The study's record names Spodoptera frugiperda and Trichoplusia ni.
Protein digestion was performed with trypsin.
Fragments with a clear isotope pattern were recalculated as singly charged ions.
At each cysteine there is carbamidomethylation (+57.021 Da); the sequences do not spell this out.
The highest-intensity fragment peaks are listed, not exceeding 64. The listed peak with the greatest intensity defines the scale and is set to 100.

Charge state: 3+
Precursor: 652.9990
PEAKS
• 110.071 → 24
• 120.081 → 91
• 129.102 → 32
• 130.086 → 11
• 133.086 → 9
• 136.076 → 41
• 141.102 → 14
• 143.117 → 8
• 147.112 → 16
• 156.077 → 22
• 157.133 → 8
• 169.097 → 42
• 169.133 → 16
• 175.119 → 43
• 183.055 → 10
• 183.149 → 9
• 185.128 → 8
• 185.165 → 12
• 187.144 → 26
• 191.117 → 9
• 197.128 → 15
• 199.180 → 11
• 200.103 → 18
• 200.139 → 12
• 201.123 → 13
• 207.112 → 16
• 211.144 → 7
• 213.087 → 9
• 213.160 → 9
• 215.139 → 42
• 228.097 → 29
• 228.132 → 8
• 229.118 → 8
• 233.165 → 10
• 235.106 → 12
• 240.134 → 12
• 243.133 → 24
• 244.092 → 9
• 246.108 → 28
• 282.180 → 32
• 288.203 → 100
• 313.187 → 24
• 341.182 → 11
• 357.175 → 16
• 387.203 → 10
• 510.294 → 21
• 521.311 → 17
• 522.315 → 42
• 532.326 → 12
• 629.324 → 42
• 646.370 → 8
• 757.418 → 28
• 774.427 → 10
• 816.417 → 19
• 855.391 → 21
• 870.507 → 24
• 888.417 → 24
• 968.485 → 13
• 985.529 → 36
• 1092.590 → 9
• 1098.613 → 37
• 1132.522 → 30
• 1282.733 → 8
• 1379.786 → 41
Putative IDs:
1) ELLENLISNDYMPLHR: 90%
Modified residues: none | Formula: C86H137N23O27S | Theoretical neutral mass: 1955.9775 Da | Error: -1.2 ppm | Bonds covered: 5 of 15 | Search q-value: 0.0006 | Residues the ladder does not order: E1-L2, L3-I7, S8-D10, Y11-M12, P13-H15
Labelled peaks:
ion	m/z
y1	175.119
a2	215.139
y4	522.315
Y immonium	136.076
y9	1132.522
H immonium	110.071
b2	243.133
y6	816.417